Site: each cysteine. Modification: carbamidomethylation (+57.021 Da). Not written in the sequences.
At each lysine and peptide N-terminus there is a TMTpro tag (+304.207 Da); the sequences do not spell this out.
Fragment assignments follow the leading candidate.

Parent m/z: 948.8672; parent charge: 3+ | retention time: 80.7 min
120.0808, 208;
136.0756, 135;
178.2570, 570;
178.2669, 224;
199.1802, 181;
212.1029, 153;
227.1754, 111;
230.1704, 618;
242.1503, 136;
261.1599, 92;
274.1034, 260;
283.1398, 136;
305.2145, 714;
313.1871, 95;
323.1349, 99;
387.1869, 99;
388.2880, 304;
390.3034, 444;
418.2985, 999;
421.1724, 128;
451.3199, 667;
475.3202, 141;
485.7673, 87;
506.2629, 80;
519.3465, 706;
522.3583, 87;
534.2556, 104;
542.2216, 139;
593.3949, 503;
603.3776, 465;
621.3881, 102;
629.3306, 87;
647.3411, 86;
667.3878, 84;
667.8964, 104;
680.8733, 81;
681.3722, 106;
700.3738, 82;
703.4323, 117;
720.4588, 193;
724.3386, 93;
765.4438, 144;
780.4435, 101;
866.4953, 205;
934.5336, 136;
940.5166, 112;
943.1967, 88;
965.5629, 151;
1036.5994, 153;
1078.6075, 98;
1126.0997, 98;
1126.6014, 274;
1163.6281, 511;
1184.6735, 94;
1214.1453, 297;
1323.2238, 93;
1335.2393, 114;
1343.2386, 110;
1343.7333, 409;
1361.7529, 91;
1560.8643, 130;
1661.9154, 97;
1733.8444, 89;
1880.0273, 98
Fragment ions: y1 = 451.3199 | y2 = 522.3583 | y3 = 593.3949 | y5 = 765.4438 | y10++ = 667.3878 | y12++ = 780.4435 | b1 = 418.2985 | b2 = 519.3465 | b4 = 703.4323 | b5 = 866.4953 | b6 = 965.5629 | b7 = 1036.5994 | b18++ = 1126.0997 | a1 = 390.3034 | Imm-F = 120.0808 | Imm-Y = 136.0756 | intact tag = 305.2145 | b18++ M+1 = 1126.6014
Call: ITPSYVAFTPEGERLIGDAAK with an M+1 precursor 0.85; else another sequence or form 0.15
Modifications: only the fixed ones
Monoisotopic mass: 2842.5726 Da
Explained intensity: 43%
Bond coverage: 12 of 20
Protein match: Endoplasmic reticulum chaperone BiP (Hspa5, P20029)
Residues: 62-82
Measured neutral mass: 2843.580 Da (M+1 peak)
Order taken from the database: P3-S4, F8-T9, P10-E11, G12-I16, G17-D18

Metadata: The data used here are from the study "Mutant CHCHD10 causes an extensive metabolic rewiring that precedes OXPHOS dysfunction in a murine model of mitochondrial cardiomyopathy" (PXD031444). Species sampled: Mus musculus. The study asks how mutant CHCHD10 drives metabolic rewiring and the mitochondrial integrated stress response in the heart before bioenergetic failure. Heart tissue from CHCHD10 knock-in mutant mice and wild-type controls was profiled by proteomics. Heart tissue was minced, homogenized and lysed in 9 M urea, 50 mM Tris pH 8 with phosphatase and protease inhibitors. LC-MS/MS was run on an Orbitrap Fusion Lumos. Conditions of this sample: material: heart. The digestion used trypsin. Spectra were acquired by HCD fragmentation; the instrument was Orbitrap Fusion Lumos.